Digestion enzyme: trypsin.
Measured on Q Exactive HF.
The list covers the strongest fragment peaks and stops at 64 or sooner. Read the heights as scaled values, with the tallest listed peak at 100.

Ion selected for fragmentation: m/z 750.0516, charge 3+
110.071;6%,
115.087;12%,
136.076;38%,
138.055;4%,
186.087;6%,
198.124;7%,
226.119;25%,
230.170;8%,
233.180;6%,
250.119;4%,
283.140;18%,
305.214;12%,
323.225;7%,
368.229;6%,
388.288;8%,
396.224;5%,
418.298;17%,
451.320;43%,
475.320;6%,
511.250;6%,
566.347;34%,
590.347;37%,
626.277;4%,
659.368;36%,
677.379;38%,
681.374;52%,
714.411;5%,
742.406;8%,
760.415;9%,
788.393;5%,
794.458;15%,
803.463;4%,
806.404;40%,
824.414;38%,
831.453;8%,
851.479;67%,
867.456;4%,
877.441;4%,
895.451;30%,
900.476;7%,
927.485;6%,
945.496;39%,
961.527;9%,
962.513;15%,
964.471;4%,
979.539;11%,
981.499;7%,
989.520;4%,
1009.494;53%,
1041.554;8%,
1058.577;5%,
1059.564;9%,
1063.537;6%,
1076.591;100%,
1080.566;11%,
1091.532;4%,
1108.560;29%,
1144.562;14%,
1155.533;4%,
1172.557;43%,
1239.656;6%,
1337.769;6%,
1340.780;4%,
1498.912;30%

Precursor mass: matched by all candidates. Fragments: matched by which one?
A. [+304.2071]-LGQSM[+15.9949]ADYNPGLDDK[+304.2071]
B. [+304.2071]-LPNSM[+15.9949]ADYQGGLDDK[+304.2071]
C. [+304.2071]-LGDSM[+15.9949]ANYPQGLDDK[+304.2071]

Option C, [+304.2071]-LGDSM[+15.9949]ANYPQGLDDK[+304.2071].

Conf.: 99%
Identified fragments: 136.076 immonium Y, 186.087 internal AN, 198.124 internal PQ-CO, 226.119 internal PQ, 283.140 internal PQG, 305.214 cleaved tag, 396.224 internal PQGL, 418.298 b(1), 451.320 y(1), 475.320 b(2), 511.250 internal PQGLD, 566.347 y(2), 590.347 b(3), 626.277 internal PQGLDD, 659.368 b(4)-H2O, 677.379 b(4), 681.374 y(3), 760.415 b(5)-CH4SO, 794.458 y(4), 806.404 b(5)-H2O, 824.414 b(5), 831.453 b(6)-CH4SO, 851.479 y(5), 867.456 a(6), 877.441 b(6)-H2O, 895.451 b(6), 945.496 b(7)-CH4SO, 961.527 y(6)-H2O, 962.513 y(6)-NH3, 979.539 y(6), 981.499 a(7), 1009.494 b(7), 1058.577 y(7)-H2O, 1059.564 y(7)-NH3, 1076.591 y(7), 1108.560 b(8)-CH4SO, 1144.562 a(8), 1155.533 b(8)-NH3, 1172.557 b(8), 1239.656 y(8)